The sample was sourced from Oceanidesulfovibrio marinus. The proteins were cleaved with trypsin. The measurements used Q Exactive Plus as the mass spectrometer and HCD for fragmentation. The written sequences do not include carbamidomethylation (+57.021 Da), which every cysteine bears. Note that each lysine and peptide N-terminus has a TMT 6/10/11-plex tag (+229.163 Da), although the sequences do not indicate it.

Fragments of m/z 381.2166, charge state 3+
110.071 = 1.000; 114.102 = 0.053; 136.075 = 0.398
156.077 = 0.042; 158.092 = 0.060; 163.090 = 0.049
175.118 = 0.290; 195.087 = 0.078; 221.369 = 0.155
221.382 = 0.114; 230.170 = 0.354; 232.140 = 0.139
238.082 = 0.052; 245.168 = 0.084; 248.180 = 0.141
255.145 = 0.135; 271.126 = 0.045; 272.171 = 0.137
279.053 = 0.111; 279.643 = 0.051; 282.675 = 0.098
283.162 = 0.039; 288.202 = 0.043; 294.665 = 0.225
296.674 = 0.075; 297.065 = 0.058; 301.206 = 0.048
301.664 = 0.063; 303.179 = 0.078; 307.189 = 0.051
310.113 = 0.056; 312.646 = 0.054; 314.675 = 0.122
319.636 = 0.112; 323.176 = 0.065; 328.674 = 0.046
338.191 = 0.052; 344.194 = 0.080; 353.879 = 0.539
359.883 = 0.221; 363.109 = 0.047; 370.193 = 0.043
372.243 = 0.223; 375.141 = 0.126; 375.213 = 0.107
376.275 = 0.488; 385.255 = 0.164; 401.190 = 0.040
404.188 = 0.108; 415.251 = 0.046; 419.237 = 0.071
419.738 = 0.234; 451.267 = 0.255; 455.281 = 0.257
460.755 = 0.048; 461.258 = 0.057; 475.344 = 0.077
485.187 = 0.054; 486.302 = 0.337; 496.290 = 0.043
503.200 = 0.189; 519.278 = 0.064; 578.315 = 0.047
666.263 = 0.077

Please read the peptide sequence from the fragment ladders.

For the precursor at m/z 381.2166 in charge state 3+, the neutral mass is 1140.628 Da.

y ions, from the C-terminus, starting at water plus a proton (19.018):
y1 175.118: +156.100 = R
y2 272.171: +97.053 = P
y3 385.255: +113.084 = L/I
y4 486.302: +101.047 = T
The whole peptide (MH+) lies 655.33 above the last y ion, matching a gap that this step does not resolve

b ladder, starting at 1.007 for a proton, read from the N-terminus:
b1 301.206: +300.199 = A with the terminal +229.16
b2 372.243: +71.037 = A
b3 519.278: +147.035 = M(+15.99)

Between the cleavages of b 519.278 and y 486.302, by the precursor mass: 137.06 = H

Sequence matched: AAM(+15.99)HTLPR (theoretical mass 1140.628 Da). The mass differences alone cannot distinguish L from I.

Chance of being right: 99%
Matched peaks: 175.12: y1, 272.17: y2, 385.26: y3, 486.30: y4, 301.21: b1, 372.24: b2, 519.28: b3, 328.67: b4^2, 158.09: y1-17, 255.15: y2-17, 303.18: y5-18^2, 455.28: b3-64, 370.19: b5-18^2, 359.88: p-64^3, 375.21: p-18^3, 110.07: imm(H), 230.17: whole tag